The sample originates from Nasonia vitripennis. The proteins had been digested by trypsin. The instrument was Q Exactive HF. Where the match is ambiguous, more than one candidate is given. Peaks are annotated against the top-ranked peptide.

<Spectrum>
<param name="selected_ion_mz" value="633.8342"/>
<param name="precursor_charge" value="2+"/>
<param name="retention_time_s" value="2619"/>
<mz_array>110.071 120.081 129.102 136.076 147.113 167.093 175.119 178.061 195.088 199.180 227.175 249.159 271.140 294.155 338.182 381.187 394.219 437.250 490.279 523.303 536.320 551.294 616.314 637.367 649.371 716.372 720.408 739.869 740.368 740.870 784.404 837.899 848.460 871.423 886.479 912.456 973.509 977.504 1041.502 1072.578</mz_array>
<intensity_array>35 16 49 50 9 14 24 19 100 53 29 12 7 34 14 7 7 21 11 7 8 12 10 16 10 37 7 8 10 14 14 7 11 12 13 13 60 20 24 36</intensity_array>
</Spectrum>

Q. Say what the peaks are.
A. 175.119 [y1]; 490.279 [y4]; 716.372 [y6]; 886.479 [y8]; 973.509 [y9]; 1072.578 [y10]; 195.088 [b2]; 294.155 [b3]; 381.187 [b4]; 551.294 [b6]; 167.093 [a2]; 110.071 [imm. H]; 120.081 [imm. F]

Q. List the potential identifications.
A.
1. GHVSGLPEFPAR (99%)
Probable second peptide in the scan: ILEQM[Oxidation]TVVYR [z=2] - 227.175 [b2]; 338.182 [y2]; 437.250 [y3]; 536.320 [y4]; 637.367 [y5]; 784.404 [y6]; 912.456 [y7]; 1041.502 [y8]